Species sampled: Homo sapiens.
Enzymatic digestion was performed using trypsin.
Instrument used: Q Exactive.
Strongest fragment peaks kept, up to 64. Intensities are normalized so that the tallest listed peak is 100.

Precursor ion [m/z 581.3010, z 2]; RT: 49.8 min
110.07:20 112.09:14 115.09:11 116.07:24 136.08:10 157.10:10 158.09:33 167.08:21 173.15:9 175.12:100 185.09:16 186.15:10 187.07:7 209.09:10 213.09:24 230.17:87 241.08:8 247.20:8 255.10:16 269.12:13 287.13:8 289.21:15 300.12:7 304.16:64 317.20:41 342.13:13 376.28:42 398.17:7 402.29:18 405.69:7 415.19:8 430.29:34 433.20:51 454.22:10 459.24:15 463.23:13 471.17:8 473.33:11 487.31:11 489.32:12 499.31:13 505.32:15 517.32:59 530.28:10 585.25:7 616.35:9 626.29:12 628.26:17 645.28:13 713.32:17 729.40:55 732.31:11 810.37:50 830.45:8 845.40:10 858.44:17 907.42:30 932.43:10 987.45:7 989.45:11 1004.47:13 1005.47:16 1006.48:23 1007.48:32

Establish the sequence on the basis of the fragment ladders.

The neutral mass of the precursor (m/z 581.3010, 2+) is 1160.587 Da.

The y series is read from the C-terminus and starts from water plus a proton (19.018):
y1 175.12: +156.10 = R
y2 304.16: +129.04 = E
y3 433.20: +129.04 = E
y5 645.28: +212.08 = a mass that would fit D + P
y6 732.31: +87.03 = S
y7 845.40: +113.09 = L/I
Delta mass, final y ion to intact peptide (MH+): 316.19 = S with the terminal +229.16

Reading the b ions from the N-terminus, with a proton (1.007) as the start:
b1 317.20: +316.19 = S with the terminal +229.16
b2 430.29: +113.09 = L/I
b3 517.32: +87.03 = S
b5 729.40: +212.08 = a mass that would fit D + P
b6 858.44: +129.04 = E
Last b -> MH+ - H2O (whole peptide): 285.14 = a mass that would fit E + R, or V + W

Result: [TMT6plex]-SLS{212.08}EER, incomplete where a mass is shown. Leu and Ile weigh the same, so both are written L.

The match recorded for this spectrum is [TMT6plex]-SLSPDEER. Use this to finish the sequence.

The gap of 212.08 is PD, calculated 212.080.
Calculated mass 1160.588 Da; observed 1160.587 Da.

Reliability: 99%
Marked peaks: 175.12 y1 +R, 304.16 y2 +E, 433.20 y3 +E, 645.28 y5 +PD, 732.31 y6 +S, 845.40 y7 +L, 317.20 b1 +[TMT6plex]-S, 430.29 b2 +L, 517.32 b3 +S, 729.40 b5 +PD, 858.44 b6 +E, 158.09 y1-NH3, 287.13 y2-NH3, 415.19 y3-H2O, 628.26 y5-NH3, 499.31 b3-H2O, 289.21 a1, 402.29 a2, 489.32 a3, 830.45 a6, 157.10 int. SP-CO, 167.08 int. SP-H2O, 185.09 int. SP, 213.09 int. PD, 300.12 int. SPD, 342.13 int. PDE, 471.17 int. PDEE, 112.09 Imm-R-NH3, 230.17 cleaved tag